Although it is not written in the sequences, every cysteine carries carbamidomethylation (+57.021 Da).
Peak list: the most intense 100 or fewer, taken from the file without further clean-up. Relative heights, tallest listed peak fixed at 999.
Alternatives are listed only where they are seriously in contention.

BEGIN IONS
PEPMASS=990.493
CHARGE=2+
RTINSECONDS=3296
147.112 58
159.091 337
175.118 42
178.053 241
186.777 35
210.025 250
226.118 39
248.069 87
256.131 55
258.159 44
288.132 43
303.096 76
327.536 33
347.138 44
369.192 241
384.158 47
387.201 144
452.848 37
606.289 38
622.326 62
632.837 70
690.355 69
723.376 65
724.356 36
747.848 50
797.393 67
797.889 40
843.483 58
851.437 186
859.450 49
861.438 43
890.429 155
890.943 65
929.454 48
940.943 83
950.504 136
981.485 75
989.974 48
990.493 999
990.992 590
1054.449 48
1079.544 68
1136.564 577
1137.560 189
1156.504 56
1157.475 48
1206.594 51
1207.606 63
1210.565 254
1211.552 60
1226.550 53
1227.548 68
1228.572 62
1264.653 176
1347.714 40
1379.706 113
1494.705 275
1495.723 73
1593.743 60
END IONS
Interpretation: VTWVDDKGEVQTNLGYR [near certain, 99%]
PTMs: none
Molecular formula: C87H134N24O29
Share of listed intensity explained: 67%
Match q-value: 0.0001
Order not fixed by the main ion series: N13-Y16
Peak identities: 175.118 is y1+; 622.326 is y5+; 723.376 is y6+; 851.437 is y7+; 950.504 is y8+; 1079.544 is y9+; 1136.564 is y10+; 1264.653 is y11+; 632.837 is y11++; 1379.706 is y12+; 690.355 is y12++; 1494.705 is y13+; 747.848 is y13++; 797.393 is y14++; 890.429 is y15++; 940.943 is y16++; 387.201 is b3+; 369.192 is b3-H2O+; 981.485 is p-H2O++; 990.493 is p++; 288.132 is int. TW; 159.091 is imm(W); 797.889 is y14++ isotope; 990.992 is p++ isotope; 1137.560 is y10+ isotope

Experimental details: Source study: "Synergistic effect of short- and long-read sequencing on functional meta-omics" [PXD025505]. Sample details: organism: human gut metagenome; material: feces; clinical group: healthy; extract: protein fraction from sequential DNA/RNA/protein extraction, in-gel tryptic digest. Digestion: trypsin. Data were collected on Q Exactive HF.